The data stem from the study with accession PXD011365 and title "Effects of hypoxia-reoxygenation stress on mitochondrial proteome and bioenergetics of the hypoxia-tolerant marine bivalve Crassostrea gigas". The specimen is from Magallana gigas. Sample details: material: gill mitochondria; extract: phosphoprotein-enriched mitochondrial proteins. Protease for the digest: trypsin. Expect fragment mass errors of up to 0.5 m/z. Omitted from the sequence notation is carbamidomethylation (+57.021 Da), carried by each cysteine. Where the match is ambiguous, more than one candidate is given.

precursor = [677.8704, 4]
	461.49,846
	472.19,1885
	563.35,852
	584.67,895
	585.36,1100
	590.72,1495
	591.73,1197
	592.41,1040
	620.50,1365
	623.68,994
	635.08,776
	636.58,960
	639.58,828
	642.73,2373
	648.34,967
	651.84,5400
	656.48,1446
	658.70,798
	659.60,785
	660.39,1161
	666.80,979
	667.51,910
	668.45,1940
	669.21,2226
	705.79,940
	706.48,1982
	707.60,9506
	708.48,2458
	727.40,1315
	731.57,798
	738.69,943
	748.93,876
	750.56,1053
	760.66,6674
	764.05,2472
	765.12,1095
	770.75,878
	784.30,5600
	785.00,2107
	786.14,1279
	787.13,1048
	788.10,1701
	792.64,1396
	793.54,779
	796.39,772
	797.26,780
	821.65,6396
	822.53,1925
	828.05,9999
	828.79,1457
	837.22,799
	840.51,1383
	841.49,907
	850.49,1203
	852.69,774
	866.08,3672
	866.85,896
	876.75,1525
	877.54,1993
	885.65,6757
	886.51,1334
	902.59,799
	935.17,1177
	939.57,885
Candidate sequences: {"IKTELAALVQDLPAQFHQISEAASK": "99%"}
Elemental formula: C121H198N32O38; Monoisotopic mass: 2707.4545 Da; Precursor error: -0.7 ppm; Cleavages seen: 11 of 24; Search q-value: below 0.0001; Precursor neutral mass: 2707.452 Da
Annotation: y13²⁺ at 707.60 | y16²⁺ at 885.65 | y15²⁺ at 821.65 | y24³⁺ at 866.08 | y14²⁺ at 764.05 | b4 or y13³⁺ at 472.19 | b6 at 656.48 | b8 at 840.51 | b7 at 727.40 | y17²⁺ at 935.17 | b5 at 585.36 | y6 at 592.41 | b12²⁺ at 648.34 | b8 isotope at 841.49 | b9 at 939.57 | y12²⁺ at 658.70